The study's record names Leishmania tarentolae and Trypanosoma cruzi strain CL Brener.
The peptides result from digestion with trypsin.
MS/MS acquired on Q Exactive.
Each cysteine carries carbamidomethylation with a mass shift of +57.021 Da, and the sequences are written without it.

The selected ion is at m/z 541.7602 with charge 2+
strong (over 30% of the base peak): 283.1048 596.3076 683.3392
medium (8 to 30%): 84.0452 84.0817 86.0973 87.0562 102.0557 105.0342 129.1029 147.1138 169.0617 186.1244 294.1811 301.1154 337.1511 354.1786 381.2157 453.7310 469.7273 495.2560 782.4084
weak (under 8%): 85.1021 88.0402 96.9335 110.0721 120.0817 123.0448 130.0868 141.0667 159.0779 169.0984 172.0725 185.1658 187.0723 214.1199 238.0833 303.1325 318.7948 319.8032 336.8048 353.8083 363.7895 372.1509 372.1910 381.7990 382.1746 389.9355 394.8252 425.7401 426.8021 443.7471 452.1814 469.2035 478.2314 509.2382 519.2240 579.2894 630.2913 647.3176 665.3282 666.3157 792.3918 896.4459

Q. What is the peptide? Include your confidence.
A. EGNVSTNSFK - secure, 99%

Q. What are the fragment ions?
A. [(84.0452, "imm(E-18)"), (84.0817, "imm(K-17)"), (87.0562, "imm(N)"), (102.0557, "a1"), (120.0817, "imm(F)"), (129.1029, "y1-18"), (130.0868, "y1-17"), (147.1138, "y1"), (159.0779, "a2"), (169.0617, "b2-18"), (172.0725, "internal-GN"), (186.1244, "internal-NV-28"), (187.0723, "b2"), (214.1199, "internal-NV"), (283.1048, "b3-18"), (294.1811, "y2"), (301.1154, "b3"), (303.1325, "internal-STN"), (381.2157, "y3"), (382.1746, "b4-18"), (469.2035, "b5-18"), (478.2314, "y4-17"), (495.2560, "y4"), (596.3076, "y5"), (665.3282, "y6-18"), (666.3157, "y6-17"), (683.3392, "y6"), (782.4084, "y7"), (896.4459, "y8")]

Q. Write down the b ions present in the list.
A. b2 and b3.